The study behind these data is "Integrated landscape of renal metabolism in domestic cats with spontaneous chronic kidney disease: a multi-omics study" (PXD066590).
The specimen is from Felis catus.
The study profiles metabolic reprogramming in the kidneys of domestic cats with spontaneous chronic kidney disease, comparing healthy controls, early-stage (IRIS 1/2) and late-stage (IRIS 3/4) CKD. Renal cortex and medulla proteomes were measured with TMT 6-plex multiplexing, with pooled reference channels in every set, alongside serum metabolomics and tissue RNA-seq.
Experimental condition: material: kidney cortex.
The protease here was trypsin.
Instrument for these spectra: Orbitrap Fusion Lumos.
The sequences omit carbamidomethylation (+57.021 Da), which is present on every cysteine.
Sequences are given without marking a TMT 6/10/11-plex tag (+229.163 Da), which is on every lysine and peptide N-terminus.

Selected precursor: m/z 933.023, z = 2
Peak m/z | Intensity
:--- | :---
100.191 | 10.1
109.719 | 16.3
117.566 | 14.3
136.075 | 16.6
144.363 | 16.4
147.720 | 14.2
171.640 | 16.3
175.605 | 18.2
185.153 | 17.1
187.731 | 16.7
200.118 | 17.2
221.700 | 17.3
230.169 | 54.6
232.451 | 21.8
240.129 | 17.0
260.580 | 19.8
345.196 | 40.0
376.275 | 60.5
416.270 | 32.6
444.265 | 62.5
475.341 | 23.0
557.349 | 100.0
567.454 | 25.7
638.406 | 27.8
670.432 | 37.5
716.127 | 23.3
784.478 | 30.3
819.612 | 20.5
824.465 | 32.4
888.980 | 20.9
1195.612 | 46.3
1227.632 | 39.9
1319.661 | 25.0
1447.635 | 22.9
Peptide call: DVIINQEGEYVK (prob. 99%)
Molecular formula: C78[13C]8H139N17[15N]2O26
Calculated monoisotopic mass: 1864.0348 Da
Bonds covered: 9 of 11
From protein: EMAP like 4 (EML4, A0ABI7Z3E9)
Measured neutral mass: 1864.031 Da
Fragment assignments: 376.275 = y1, 475.341 = y2, 638.406 = y3, 824.465 = y5, 1195.612 = y8, 345.196 = b1, 444.265 = b2, 557.349 = b3, 670.432 = b4, 784.478 = b5, 1227.632 = b9, 416.270 = a2, 136.075 = imm. Y, 230.169 = whole tag